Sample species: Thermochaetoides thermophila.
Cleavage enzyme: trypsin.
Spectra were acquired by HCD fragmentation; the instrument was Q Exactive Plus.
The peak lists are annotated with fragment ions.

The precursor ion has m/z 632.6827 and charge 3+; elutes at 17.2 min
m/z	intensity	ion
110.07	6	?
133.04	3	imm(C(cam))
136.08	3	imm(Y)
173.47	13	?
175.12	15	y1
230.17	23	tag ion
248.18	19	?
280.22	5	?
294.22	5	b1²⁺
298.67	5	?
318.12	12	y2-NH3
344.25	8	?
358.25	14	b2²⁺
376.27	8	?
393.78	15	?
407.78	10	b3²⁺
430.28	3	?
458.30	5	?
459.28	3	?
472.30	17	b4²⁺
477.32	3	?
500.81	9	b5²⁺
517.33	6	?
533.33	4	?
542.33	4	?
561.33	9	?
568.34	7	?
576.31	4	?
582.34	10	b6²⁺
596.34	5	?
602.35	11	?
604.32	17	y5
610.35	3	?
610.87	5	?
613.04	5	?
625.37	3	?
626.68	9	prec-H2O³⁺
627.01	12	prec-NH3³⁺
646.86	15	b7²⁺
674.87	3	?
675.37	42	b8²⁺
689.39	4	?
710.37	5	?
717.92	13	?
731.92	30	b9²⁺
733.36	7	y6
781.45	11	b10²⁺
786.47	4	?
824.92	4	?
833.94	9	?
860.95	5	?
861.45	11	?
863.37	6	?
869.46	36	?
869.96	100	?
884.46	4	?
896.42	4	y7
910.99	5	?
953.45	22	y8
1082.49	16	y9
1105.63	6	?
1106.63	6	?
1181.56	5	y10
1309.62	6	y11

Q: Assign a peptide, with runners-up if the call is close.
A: [TMT6plex]-K[TMT6plex]QVEGYEGLVC[Carbamidomethyl]R
Estimated confidence: almost certain, 99%

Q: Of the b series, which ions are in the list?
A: b1, b2, b3, b4, b5, b6, b7, b8, b9 and b10.

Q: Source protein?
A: Rhodopsin family protein (CTHT_0058970, G0SD00, Chaetomium thermophilum), residues 14 to 25.